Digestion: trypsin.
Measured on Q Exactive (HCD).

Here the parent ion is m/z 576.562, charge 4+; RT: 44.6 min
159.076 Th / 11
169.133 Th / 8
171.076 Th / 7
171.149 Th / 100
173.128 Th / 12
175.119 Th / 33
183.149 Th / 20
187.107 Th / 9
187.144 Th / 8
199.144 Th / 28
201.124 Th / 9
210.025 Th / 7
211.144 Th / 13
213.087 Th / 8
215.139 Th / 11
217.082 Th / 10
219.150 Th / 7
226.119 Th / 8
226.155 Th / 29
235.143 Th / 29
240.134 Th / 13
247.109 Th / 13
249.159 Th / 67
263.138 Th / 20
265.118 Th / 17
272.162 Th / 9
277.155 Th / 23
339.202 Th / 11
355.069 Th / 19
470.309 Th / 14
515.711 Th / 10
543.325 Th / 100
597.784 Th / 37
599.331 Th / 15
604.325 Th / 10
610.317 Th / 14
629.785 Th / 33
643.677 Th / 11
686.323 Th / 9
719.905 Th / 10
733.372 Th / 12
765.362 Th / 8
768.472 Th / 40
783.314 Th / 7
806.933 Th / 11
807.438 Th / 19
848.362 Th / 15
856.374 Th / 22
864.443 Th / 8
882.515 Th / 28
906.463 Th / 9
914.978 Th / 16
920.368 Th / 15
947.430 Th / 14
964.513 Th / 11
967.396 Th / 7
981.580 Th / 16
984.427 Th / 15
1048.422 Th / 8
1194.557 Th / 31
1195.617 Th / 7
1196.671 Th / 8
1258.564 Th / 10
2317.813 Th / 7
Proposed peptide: IYVVTDSSDKDVVNPKPGTLR
P(correct): 0.99
Bonds covered: 11 of 20
Neutral mass: 2302.219 Da
Order not fixed by the main ion series: I1-Y2, D9-V12, P15-K16, P17-L20
Matched peaks: y5 (543.325), a2 (249.159), y7 (768.472), y1 (175.119), y8 (882.515), b2 (277.155), y15^2+i (807.438), y17^2 (914.978), y9 (981.580), y17^3 (610.317), y15^2 (806.933), y18^2 (964.513), y13^2 (719.905), y17-NH3^2 (906.463), y5^2 (272.162), y16^2 (864.443)